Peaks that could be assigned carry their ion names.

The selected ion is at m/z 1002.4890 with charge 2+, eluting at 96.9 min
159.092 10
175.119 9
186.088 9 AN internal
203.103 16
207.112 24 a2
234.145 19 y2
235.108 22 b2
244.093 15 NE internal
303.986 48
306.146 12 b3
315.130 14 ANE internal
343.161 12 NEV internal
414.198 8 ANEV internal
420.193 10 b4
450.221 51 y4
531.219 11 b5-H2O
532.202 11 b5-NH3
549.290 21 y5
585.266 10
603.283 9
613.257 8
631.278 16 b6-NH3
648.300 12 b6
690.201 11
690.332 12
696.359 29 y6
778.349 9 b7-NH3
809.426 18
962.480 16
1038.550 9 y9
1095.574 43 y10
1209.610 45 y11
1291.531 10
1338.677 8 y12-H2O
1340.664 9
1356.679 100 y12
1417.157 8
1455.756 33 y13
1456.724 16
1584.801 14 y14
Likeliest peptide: SFANEVFNGTQLFVSESK
Match confidence: 0.99
Mods: none
Molecular formula: C90H134N22O30
Share of listed intensity explained: 73%
Bonds covered: 12 of 17
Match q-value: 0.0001
Source protein: Protein XRP2 (rp2, F1QC45)
Residues: 339-356

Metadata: The sample was obtained from Danio rerio. Experimental condition: material: photoreceptor outer segments (retina); genotype: bbs1 knockout; time: adult, 5 months; extract: sucrose gradient enriched outer segments. Proteolysis was carried out with trypsin. Instrument: Q Exactive HF (fragmentation by HCD).